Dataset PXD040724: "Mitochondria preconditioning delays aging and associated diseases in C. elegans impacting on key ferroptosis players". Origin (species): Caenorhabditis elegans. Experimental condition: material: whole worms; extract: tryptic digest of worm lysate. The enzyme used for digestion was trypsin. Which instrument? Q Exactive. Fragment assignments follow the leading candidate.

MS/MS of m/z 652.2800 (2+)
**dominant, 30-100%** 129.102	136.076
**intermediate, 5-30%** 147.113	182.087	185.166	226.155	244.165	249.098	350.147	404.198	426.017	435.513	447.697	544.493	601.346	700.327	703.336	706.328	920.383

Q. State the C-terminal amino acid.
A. Lysine (K)

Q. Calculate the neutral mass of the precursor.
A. 1302.545 Da, i.e. (m/z − 1.00728) × 2.

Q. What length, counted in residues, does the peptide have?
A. Its length is 11 residues.

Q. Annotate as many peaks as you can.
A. 129.102 y1-18, 136.076 immonium Y, 147.113 y1, 226.155 y2-18, 244.165 y2, 404.198 y3, 703.336 y6, 920.383 y8

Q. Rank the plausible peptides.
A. {"YGYGC(+57.02)ALDC(+57.02)PK": "99%"}

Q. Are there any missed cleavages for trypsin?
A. None were missed.

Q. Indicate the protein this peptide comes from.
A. Cell death abnormality protein 1 (ced-1, Q9XWD6), residues 724 to 734.

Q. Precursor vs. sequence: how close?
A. The computed m/z is 652.2759; the error is therefore +6.2 ppm.

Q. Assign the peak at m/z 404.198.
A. For m/z 404.198, the assignment is y3: the last 3 residues (CPK), charge 1+.